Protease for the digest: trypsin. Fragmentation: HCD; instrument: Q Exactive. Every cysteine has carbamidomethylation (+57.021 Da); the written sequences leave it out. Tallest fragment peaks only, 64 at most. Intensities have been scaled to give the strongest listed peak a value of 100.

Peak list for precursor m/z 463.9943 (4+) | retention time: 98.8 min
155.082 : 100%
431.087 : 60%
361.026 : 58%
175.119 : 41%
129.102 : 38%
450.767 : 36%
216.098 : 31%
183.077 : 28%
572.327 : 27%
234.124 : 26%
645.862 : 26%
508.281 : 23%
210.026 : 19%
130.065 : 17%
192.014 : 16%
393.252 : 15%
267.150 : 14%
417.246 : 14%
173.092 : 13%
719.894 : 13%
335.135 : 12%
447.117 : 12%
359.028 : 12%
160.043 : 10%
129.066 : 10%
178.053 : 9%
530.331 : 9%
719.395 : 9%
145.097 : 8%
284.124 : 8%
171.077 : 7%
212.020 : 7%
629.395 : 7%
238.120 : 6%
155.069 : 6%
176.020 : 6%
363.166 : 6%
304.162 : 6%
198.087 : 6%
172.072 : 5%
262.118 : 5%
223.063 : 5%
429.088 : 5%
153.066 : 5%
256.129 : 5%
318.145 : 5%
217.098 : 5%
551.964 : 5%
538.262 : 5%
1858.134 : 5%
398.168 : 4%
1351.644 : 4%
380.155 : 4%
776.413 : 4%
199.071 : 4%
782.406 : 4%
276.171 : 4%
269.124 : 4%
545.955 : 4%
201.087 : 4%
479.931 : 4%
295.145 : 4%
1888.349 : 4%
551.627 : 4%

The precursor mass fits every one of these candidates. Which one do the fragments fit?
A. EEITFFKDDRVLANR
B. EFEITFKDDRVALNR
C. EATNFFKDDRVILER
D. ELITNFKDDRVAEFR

C
b and y ions matched in the spectrum: 1 for A, 1 for B, 15 for C and 1 for D.

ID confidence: very high, 99%
Annotation:
y1	175.119
y2	304.162
y3	417.246
y4	530.331
y5	629.395
y6++	393.252
y7++	450.767
y8++	508.281
y9++	572.327
y10++	645.862
y11++	719.395
y11+++	479.931
y12++	776.413
y13+++	551.627
b2	201.087
b2-H2O	183.077
b3-H2O	284.124
b4-H2O	398.168
a2	173.092
TNF internal	363.166
FFKD internal	538.262
y13+++ isotope	551.964
y11++ isotope	719.894